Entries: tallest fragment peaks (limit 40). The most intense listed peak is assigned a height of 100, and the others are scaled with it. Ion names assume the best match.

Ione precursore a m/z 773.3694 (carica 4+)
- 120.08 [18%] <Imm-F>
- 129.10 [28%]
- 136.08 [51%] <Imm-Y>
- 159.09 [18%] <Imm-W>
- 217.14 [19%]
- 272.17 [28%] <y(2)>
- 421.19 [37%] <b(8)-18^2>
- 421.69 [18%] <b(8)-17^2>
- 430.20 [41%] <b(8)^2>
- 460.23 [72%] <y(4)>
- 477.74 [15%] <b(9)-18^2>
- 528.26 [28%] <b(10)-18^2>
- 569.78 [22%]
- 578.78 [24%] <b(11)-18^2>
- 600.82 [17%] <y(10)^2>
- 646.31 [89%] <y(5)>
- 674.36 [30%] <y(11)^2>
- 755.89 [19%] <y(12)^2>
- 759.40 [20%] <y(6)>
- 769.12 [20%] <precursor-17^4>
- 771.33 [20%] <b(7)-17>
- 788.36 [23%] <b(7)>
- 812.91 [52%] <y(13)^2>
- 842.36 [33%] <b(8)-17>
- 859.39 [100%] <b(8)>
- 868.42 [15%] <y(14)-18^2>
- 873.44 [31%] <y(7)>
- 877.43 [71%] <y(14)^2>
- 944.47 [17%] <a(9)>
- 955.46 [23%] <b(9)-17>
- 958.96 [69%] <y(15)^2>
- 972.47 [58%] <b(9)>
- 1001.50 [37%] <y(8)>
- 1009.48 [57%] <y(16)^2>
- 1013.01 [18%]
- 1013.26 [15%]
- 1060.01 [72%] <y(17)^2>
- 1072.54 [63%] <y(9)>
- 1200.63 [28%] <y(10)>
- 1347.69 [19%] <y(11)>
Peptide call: QTGRSEEAITTYENYFKAQNLWGMPR - 0.90
Calculated mass: 3089.4665 Da
Taxon: Akkermansia muciniphila
Precursor neutral mass: 3089.448 Da

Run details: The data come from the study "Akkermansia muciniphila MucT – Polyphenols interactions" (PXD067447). Origin (species): Akkermansia muciniphila ATCC BAA-835. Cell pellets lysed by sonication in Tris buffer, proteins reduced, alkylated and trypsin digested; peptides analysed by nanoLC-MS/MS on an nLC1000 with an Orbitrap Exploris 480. Sample conditions: strain: MucT (ATCC BAA-835); material: cells; medium: basal medium; treatment: vehicle control; time: 12 h. For digestion, trypsin was used. The fragmentation method was HCD, and the measurements were made on Orbitrap Exploris 480.